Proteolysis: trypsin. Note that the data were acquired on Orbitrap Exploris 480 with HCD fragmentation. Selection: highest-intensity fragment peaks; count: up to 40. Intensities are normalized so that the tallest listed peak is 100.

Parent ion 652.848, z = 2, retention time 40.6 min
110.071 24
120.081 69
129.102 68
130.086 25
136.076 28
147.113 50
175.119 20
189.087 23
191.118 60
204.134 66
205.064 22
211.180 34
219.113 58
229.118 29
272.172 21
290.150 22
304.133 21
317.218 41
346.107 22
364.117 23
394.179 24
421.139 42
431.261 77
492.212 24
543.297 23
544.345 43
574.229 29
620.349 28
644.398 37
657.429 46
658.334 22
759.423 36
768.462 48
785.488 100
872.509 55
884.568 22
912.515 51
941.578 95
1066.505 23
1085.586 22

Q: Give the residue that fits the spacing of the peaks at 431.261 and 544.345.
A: The residue mass of leucine or isoleucine (L/I) is 113.084, which matches the gap of 113.084.

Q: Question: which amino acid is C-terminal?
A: The residue is lysine (K).

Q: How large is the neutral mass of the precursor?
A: By the relation M = (m/z − 1.00728) × 2, M is 1303.681 Da.

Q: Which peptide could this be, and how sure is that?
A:
* DTM[Oxidation]GVQLINLGK | 0.99

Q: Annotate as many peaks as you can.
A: 785.488 (y7) | 941.578 (y9) | 431.261 (y4) | 129.102 (y1-H2O) | 204.134 (y2) | 147.113 (y1) | 768.462 (y7-NH3) | 657.429 (y6) | 544.345 (y5) | 421.139 (b4) | 317.218 (y3) | 130.086 (y1-NH3) | 364.117 (b3) | 189.087 (a2) | 346.107 (b3-H2O) | 205.064 (internal M[Oxidation]G) | 304.133 (internal M[Oxidation]GV)